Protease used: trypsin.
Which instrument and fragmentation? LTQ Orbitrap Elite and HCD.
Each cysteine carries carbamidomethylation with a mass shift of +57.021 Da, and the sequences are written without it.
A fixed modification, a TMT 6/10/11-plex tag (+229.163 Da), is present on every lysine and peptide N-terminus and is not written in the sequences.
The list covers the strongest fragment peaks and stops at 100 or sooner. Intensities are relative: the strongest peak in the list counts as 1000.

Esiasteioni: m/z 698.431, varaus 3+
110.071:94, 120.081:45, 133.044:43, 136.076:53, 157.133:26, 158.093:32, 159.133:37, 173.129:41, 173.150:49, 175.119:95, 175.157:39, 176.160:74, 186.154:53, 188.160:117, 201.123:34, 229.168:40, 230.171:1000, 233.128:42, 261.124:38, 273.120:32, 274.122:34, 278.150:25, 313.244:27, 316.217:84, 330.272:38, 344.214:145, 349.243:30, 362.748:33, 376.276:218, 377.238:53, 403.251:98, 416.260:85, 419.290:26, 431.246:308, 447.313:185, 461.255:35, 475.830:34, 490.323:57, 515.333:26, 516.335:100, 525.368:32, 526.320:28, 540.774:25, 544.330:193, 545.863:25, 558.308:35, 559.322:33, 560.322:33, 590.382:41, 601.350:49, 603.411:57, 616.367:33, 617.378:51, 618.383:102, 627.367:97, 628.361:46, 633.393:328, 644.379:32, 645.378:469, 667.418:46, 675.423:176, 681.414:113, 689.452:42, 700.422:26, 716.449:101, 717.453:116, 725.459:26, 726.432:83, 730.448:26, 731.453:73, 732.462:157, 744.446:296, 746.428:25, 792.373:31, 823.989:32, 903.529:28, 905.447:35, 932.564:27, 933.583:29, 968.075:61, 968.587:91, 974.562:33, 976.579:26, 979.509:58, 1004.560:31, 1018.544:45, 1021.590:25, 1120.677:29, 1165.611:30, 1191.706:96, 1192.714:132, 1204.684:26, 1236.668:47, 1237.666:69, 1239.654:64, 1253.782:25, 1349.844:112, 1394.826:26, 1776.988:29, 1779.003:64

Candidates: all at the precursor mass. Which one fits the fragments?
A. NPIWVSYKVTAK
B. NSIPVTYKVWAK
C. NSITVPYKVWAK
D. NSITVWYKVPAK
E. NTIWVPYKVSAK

C
b and y ions matched: 4 for A, 10 for B, 14 for C, 10 for D and 6 for E.

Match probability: 99%
Ions assigned:
376.276 y1
447.313 y2
633.393 y3
732.462 y4
1349.844 y7
675.423 y7++
344.214 b1
431.246 b2
544.330 b3
645.378 b4
744.446 b5
1004.560 b7
681.414 b8++
823.989 b10++
616.367 y3-NH3
618.383 y6-NH3++
716.449 y8-NH3++
526.320 b3-H2O
627.367 b4-H2O
726.432 b5-H2O
316.217 a1
403.251 a2
516.335 a3
173.129 internal SI-CO
201.123 internal SI
233.128 internal PY-CO
261.124 internal PY
717.453 internal VPYK
903.529 internal PYKVW
974.562 internal PYKVWA
136.076 Y immonium
230.171 tag ion